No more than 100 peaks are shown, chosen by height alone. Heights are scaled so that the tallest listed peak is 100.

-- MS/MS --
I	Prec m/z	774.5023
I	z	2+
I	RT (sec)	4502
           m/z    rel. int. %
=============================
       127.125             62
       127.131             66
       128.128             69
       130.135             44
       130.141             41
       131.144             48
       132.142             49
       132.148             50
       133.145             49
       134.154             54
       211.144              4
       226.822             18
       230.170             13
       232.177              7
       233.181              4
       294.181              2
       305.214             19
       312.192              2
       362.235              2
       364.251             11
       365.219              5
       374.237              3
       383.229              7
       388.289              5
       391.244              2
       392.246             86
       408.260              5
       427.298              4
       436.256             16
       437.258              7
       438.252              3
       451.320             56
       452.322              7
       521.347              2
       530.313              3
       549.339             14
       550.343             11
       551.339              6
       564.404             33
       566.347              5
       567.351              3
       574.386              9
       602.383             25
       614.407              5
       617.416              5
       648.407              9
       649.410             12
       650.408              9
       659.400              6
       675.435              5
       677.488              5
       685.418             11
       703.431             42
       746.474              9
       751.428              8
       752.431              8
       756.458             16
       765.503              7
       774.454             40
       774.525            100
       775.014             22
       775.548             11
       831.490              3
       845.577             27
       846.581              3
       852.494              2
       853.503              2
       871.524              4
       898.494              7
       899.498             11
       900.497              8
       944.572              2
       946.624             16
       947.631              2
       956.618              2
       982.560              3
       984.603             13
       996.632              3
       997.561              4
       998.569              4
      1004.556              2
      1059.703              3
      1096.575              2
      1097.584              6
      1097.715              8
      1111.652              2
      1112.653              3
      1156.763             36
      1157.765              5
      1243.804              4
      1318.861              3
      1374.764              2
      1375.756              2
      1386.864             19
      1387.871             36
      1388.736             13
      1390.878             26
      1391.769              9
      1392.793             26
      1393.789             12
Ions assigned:
y(1)+ +K[TMTpro]	451.320
y(2)+ +L	564.404
y(3)+ +I	677.488
y(5)+ +AP	845.577
y(6)+ +T	946.624
y(7)+ +L	1059.703
y(8)+ +P	1156.763
b(1)+ +[TMTpro]-S	392.246
b(3)+ +PL	602.383
b(4)+ +T	703.431
b(6)+ +AP	871.524
b(7)+ +I	984.603
b(4)-H2O+	685.418
b(5)-H2O+	756.458
b(6)-H2O+	853.503
a(1)+	364.251
a(3)+	574.386
a(4)+	675.435
precursor-H2O++	765.503
int. PL	211.144
int. PLT-H2O	294.181
int. PLT	312.192
int. PLTA	383.229
intact tag	305.214
tag reporter	127.125
tag reporter	127.131
tag reporter	128.128
tag reporter	130.135
tag reporter	130.141
tag reporter	131.144
tag reporter	132.142
tag reporter	132.148
tag reporter	133.145
tag reporter	134.154
y(1)+ isotope	452.322
y(5)+ isotope	846.581
y(6)+ isotope	947.631
y(8)+ isotope	1157.765
Peptide: [TMTpro]-SPLTAPILK[TMTpro] (prob. 0.99)
Elemental formula: C60[13C]14H128N12[15N]4O18
From protein: FecR protein domain-containing protein (Bd3031, Q6MIW4)
Organism: Bdellovibrio bacteriovorus
Measured neutral mass: 1546.990 Da
Residues whose order the peaks leave open: A5-P6
Likely also present: [TMTpro]-MLVFGQDK[TMTpro] (2+), giving b(2)+ 549.339, y(2)+ 566.347, b(3)+ 648.407, y(4)+ 751.428, b(5)+ 852.494, y(5)+ 898.494, y(6)+ 997.561

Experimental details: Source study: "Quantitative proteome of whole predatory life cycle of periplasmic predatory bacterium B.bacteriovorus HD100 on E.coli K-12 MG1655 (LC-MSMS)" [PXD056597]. Sample source (organism): Bdellovibrio bacteriovorus HD100. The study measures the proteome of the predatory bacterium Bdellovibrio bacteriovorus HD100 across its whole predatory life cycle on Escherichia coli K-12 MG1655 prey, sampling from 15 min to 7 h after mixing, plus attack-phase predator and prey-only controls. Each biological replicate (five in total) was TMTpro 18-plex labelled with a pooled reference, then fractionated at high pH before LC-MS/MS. The sample: strain: HD100 and K-12 MG1655; material: cell pellet; genotype: wild type; medium: Ca/HEPES buffer. The proteins were cleaved with trypsin. Measurements were performed with Orbitrap Fusion Lumos as the instrument.